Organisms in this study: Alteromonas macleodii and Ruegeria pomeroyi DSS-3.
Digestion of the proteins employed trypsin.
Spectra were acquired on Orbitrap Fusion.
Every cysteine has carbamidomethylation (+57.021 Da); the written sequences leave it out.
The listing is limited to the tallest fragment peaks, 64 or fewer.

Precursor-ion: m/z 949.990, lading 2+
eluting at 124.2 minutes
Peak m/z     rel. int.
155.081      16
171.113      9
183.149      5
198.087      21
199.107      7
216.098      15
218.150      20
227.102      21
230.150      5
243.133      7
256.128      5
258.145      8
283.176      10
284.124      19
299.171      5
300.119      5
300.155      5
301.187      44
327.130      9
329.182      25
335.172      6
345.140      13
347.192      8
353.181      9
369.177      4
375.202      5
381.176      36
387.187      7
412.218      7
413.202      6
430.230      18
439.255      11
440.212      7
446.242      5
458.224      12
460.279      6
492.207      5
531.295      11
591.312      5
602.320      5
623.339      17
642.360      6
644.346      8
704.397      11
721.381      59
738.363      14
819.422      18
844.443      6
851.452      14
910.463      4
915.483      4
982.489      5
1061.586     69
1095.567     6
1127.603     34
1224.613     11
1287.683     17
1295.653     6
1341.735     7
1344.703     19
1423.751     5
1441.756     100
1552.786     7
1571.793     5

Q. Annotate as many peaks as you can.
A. [(218.150, "y2"), (347.192, "y3"), (460.279, "y4"), (623.339, "y5"), (738.363, "y6"), (851.452, "y7"), (1061.586, "y9"), (531.295, "y9++"), (1287.683, "y11"), (644.346, "y11++"), (1344.703, "y12"), (1441.756, "y13"), (721.381, "y13++"), (216.098, "b3"), (329.182, "b4"), (458.224, "b5"), (1552.786, "b15"), (1423.751, "y13-H2O"), (198.087, "b3-H2O"), (440.212, "b5-H2O"), (301.187, "a4"), (430.230, "a5"), (155.081, "int PG"), (171.113, "int GI"), (199.107, "int EP-CO"), (227.102, "int EP"), (243.133, "int IE"), (258.145, "int SGI"), (284.124, "int EPG"), (300.155, "int GIE"), (381.176, "int EPGP"), (387.187, "int SGIE"), (439.255, "int PLLD"), (591.312, "int PGPEPL"), (602.320, "int PLLDY")]

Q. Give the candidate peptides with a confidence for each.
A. {"ASGIEPGPEPLLDYLEAK": 0.99}
Probably co-isolated: FLNALTIPVISNNLGDAK [z=2] - b3 375.202, b4 446.242, y11 1127.603, y13 1341.735